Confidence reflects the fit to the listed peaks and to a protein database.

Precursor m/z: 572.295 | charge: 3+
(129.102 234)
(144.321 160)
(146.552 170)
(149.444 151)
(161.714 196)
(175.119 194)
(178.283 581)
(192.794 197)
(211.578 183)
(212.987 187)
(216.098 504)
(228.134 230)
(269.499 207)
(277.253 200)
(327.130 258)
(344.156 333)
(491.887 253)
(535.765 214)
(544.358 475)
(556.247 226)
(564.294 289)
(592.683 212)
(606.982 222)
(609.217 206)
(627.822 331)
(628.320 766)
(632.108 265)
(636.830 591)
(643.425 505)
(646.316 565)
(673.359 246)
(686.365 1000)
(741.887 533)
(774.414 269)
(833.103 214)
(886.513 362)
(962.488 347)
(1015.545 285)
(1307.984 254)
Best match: TNQVQEENEVLRQK - 0.99
Modifications: none; Elemental formula: C70H119N23O27; Calculated mass: 1713.8646 Da; Intensity explained: 53%; Cleavages seen: 7 of 13; Neutral mass: 1713.863 Da; Order not shown by the fragments: T1-N2, Q5-E6, N8-E9, L11-K14
What each peak is: 686.365 (y11++); 628.320 (y10-NH3++); 636.830 (y10++); 741.887 (y12-NH3++); 643.425 (y5); 216.098 (b2); 544.358 (y4); 886.513 (y7); 344.156 (b3); 627.822 (y10-H2O++); 564.294 (y9-NH3++); 1015.545 (y8); 327.130 (b3-NH3); 129.102 (y1-H2O); 228.134 (int. QV)

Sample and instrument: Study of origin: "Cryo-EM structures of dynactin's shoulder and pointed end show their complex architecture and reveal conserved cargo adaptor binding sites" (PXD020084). Organism: Homo sapiens. Experimental condition: run type: fraction series; material: purified dynactin complex from brain; treatment: BS3 crosslinking; dose: 1.5 mM BS3; time: 2 hours crosslinking at 4 °C; extract: strong cation exchange crosslink enrichment; fraction: SCX fractions 16-17. Proteolysis: trypsin. Data were collected on Orbitrap Fusion Lumos.